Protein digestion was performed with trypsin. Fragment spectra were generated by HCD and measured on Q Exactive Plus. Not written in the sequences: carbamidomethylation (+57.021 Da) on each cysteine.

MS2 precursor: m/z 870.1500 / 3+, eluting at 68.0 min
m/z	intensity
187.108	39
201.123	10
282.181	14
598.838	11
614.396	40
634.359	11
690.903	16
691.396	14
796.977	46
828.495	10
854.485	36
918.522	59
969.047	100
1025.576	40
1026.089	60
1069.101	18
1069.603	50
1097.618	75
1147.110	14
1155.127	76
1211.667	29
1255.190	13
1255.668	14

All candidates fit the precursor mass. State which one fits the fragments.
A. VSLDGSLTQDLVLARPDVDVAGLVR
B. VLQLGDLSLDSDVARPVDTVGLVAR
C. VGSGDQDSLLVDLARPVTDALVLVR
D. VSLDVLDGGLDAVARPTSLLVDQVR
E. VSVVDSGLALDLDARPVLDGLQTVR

A
Matched b and y ions stand at 16 for A, 2 for B, 1 for C, 5 for D and 4 for E.

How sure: 99%
Fragment ions:
187.11  b2
201.12  internal SL
282.18  b3-H2O
598.84  y11++
614.40  y6
634.36  y12++
690.90  y13++
796.98  y15++
828.50  y8
854.49  y16++
918.52  y17++
969.05  y18++
1025.58  y19++
1069.10  y20++
1097.62  y21++
1155.13  y22++
1211.67  y23++
1255.19  y24++